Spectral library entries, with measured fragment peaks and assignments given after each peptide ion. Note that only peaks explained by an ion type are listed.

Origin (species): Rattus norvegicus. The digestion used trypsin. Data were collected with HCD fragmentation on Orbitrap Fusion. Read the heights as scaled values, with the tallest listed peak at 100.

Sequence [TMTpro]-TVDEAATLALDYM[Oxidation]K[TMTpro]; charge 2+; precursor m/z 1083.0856
mz=305.215 int=63 = intact tag
mz=406.262 int=55 = b1
mz=451.320 int=100 = y1
mz=505.331 int=30 = b2
mz=534.357 int=31 = y2-CH4SO
mz=598.355 int=12 = y2
mz=620.358 int=69 = b3
mz=697.420 int=53 = y3-CH4SO
mz=749.400 int=45 = b4
mz=761.418 int=20 = y3
mz=812.447 int=27 = y4-CH4SO
mz=820.437 int=44 = b5
mz=891.474 int=44 = b6
mz=974.511 int=26 = b7-H2O
mz=992.522 int=38 = b7
mz=996.570 int=19 = y6-CH4SO
mz=997.570 int=20 = y6-CH4SO isotope
mz=1087.594 int=19 = b8-H2O
mz=1088.598 int=20 = b8-H2O isotope
mz=1105.605 int=18 = b8
mz=1106.609 int=20 = b8 isotope
mz=1176.641 int=18 = b9
mz=1404.754 int=16 = b11
mz=1405.756 int=21 = b11 isotope
Probability: 99%

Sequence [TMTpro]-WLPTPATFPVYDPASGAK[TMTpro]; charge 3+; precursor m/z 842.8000
mz=120.081 int=41 = immonium F
mz=141.102 int=15 = internal PA-CO
mz=169.097 int=17 = internal PA
mz=169.134 int=37 = internal PV-CO
mz=197.128 int=27 = internal PV
mz=252.134 int=53 = internal TPA-H2O
mz=256.129 int=6 = internal PAS
mz=270.145 int=14 = internal TPA
mz=305.215 int=20 = intact tag
mz=417.754 int=14 = y6++
mz=451.320 int=39 = y1
mz=463.299 int=11 = a1
mz=475.219 int=26 = internal PVYD
mz=491.294 int=56 = b1
mz=522.357 int=22 = y2
mz=579.379 int=32 = y3
mz=604.378 int=100 = b2
mz=666.410 int=41 = y4
mz=737.448 int=16 = y5
mz=784.468 int=8 = b4-H2O
mz=802.478 int=73 = b4
mz=816.490 int=6 = y6-H2O
mz=834.500 int=67 = y6
mz=949.528 int=13 = y7
mz=1053.605 int=16 = b7-H2O
mz=1071.616 int=9 = b7
mz=1112.591 int=6 = y8
Probability: 99%

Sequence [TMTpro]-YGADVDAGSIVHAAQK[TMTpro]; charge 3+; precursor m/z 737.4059
mz=209.103 int=33 = internal HA
mz=237.135 int=20 = internal VH
mz=305.214 int=63 = intact tag
mz=429.759 int=49 = y5++
mz=451.320 int=91 = y1
mz=468.278 int=34 = b1
mz=579.378 int=38 = y2
mz=596.336 int=26 = b3
mz=650.415 int=100 = y3
mz=711.363 int=90 = b4
mz=721.452 int=88 = y4
mz=810.432 int=32 = b5
mz=858.511 int=62 = y5
mz=925.458 int=63 = b6
mz=1053.517 int=24 = b8
mz=1122.537 int=55 = b9-H2O
mz=1140.549 int=52 = b9
mz=1235.622 int=18 = b10-H2O
mz=1253.633 int=22 = b10
mz=1352.700 int=32 = b11
Probability: 99%

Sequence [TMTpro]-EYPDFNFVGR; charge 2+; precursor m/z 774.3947
mz=120.081 int=31 = immonium F
mz=175.119 int=27 = y1
mz=213.087 int=8 = internal PD
mz=232.141 int=9 = y2
mz=262.119 int=11 = internal FN
mz=305.215 int=36 = intact tag
mz=331.209 int=7 = y3
mz=406.262 int=14 = a1
mz=409.187 int=10 = internal FNF
mz=434.257 int=46 = b1
mz=474.198 int=14 = internal PDFN
mz=575.294 int=7 = y5-NH3
mz=592.322 int=8 = y5
mz=597.320 int=25 = b2
mz=621.267 int=8 = internal PDFNF
mz=739.389 int=100 = y6
mz=809.400 int=30 = b4
mz=951.468 int=17 = y8
mz=1070.511 int=10 = b6
mz=1114.531 int=29 = y9
Probability: 99%